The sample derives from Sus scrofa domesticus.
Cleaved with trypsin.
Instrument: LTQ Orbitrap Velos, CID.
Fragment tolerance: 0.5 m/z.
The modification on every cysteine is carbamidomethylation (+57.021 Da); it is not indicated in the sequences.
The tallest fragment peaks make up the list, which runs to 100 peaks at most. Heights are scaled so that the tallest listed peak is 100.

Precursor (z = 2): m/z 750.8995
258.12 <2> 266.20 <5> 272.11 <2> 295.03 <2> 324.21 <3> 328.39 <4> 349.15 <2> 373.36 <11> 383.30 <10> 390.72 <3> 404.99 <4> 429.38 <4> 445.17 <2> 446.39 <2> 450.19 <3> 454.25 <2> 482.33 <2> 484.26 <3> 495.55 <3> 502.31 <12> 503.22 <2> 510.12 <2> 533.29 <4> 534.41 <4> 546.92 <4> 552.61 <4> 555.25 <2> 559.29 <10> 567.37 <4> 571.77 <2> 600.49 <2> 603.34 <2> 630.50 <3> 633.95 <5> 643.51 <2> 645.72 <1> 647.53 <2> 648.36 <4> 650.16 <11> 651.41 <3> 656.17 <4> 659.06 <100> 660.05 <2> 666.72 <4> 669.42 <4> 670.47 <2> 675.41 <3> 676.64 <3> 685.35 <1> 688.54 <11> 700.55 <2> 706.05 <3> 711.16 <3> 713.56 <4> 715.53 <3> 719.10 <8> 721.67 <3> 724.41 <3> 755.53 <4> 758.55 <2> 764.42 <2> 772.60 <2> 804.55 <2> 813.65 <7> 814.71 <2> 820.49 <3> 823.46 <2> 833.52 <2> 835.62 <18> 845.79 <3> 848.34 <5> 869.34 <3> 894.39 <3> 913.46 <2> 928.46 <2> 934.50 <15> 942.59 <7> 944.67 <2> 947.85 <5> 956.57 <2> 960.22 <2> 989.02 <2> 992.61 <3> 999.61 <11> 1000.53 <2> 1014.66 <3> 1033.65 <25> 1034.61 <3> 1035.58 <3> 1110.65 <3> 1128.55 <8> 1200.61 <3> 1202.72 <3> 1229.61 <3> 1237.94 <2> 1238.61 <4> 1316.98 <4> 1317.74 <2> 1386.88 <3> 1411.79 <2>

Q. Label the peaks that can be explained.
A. y3 +PEK (373.36); y4 +E (502.31); y5 +G (559.29); y6 +E (688.54); y7 +F (835.62); y8 +V (934.50); y9 +V (1033.65); y12++ +PSV (659.06); b6 (567.37); b8 +VF (813.65); b9 +E (942.59); b10 +G (999.61); b11 +E (1128.55); y4-H2O (484.26); y11-NH3 (1202.72); y12-H2O++ (650.16); b5-H2O (450.19); b11-H2O (1110.65); y4 M+1 (503.22); b8 M+1 (814.71); b10 M+1 (1000.53); y9 M+1 (1034.61)

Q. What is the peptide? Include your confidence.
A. AIPSVVVFEGEPEK
Estimated confidence: 0.99

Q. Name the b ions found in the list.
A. b6, b8, b9, b10 and b11.

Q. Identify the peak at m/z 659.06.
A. m/z 659.06, ion y12++, the last 12 residues (PSVVVFEGEPEK), charge 2+.

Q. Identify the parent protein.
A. Peroxiredoxin-5 (PRDX5, A0A8D0VPF4), residues 17 to 30 (shared; other genes: 1).

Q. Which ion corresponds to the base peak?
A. That's y12++ at m/z 659.06, in other words the last 12 residues (PSVVVFEGEPEK), charge 2+.